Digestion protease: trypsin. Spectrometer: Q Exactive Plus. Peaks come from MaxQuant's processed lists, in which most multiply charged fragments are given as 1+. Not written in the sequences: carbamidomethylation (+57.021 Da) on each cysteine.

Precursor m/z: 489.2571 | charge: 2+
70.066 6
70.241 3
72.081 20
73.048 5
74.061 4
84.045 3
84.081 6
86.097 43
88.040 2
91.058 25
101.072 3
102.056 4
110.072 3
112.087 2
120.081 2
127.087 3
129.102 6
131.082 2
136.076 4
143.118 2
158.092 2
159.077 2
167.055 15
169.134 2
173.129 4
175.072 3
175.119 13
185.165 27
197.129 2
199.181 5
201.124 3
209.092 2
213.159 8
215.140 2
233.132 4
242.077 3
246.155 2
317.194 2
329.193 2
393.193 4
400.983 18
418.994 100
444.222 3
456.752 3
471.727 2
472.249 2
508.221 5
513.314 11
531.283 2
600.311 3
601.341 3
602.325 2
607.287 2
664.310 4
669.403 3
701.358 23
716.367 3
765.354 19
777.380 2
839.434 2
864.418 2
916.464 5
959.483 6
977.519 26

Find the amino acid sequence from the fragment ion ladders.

For precursor m/z 489.2571 and charge 2+: neutral mass 976.500 Da.

The y ions, taken from the C-terminus, build up from water plus a proton (19.018):
y1 175.119: +156.101 = R
y3 393.193: +218.074 = perhaps A + M(+15.99), or M + S (order unknown)
y4 508.221: +115.028 = D
y5 607.287: +99.066 = V
y6 664.310: +57.023 = G
y7 765.354: +101.044 = T
y8 864.418: +99.064 = V
Whole peptide (MH+) minus the last y ion: 113.09 = L/I

Partial sequence: LVTGVD[218.074 Da]R. Mass does not tell L from I, so L stands for either.

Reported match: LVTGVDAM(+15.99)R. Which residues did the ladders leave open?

- AM(+15.99): calculated 218.073, observed 218.074
Calculated mass 976.501 Da; observed 976.500 Da.

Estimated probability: 0.99
Annotated peaks: [(72.081, "imm V"), (74.061, "imm T"), (86.097, "imm L/I"), (88.040, "imm D"), (112.087, "imm R-NH3"), (158.092, "y1-NH3"), (175.119, "y1"), (185.165, "a2"), (213.159, "b2"), (329.193, "y3-CH4SO"), (393.193, "y3"), (444.222, "y4-CH4SO"), (508.221, "y4"), (600.311, "y6-CH4SO"), (607.287, "y5"), (664.310, "y6"), (701.358, "y7-CH4SO"), (765.354, "y7"), (864.418, "y8")]